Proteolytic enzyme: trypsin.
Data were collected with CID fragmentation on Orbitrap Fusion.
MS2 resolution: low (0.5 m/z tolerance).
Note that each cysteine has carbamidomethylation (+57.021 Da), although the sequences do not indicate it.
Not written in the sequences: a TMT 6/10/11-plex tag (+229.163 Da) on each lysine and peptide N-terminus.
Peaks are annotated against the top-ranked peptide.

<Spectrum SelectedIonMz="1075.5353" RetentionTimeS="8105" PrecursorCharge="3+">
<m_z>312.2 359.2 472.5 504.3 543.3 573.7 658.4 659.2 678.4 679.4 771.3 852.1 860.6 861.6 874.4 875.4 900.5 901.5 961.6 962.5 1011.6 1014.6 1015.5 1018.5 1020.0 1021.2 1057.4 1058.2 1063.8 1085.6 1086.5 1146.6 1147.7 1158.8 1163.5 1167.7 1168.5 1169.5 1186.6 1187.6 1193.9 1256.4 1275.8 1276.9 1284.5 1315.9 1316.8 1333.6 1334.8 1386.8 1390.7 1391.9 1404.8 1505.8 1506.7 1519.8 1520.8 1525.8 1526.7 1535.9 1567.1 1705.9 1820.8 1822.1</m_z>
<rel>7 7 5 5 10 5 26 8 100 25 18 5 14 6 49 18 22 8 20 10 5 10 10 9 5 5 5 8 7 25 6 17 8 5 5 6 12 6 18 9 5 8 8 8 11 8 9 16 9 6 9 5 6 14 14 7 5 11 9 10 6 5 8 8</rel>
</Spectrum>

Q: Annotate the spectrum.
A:
mz,ion
312.2,y2+ +HR
678.4,y6+
874.4,y8+ +PV
961.6,y9+ +S
1146.6,y11+ +GQ
1404.8,y13+ +EE
1519.8,y14+ +D
860.6,y16++ +SL
1020.0,y19++ +FGD
1163.5,y22++ +NAT
1284.5,y24++ +IE
359.2,b1+ +E
543.3,b3+ +LA
658.4,b4+ +D
771.3,b5+ +I
900.5,b6+ +E
1014.6,b7+ +N
1085.6,b8+ +A
1186.6,b9+ +T
1333.6,b10+ +F
1390.7,b11+ +G
1505.8,b12+ +D
1705.9,b14+ +SL
1820.8,b15+ +D
1525.8,b27++
1386.8,y13-H2O+
1168.5,b9-H2O+
1275.8,y12+ or y24-NH3++
659.2,b4+ iso1
679.4,y6+ iso1
875.4,y8+ iso1
901.5,b6+ iso1
962.5,y9+ iso1
1086.5,b8+ iso1
1147.7,y11+ iso1
1187.6,b9+ iso1
1334.8,b10+ iso1
1391.9,b11+ iso1
1506.7,b12+ iso1
1520.8,y14+ iso1

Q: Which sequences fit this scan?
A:
#1 ELADIENATFGDSLDEEGQSPVPGLVHR, 99%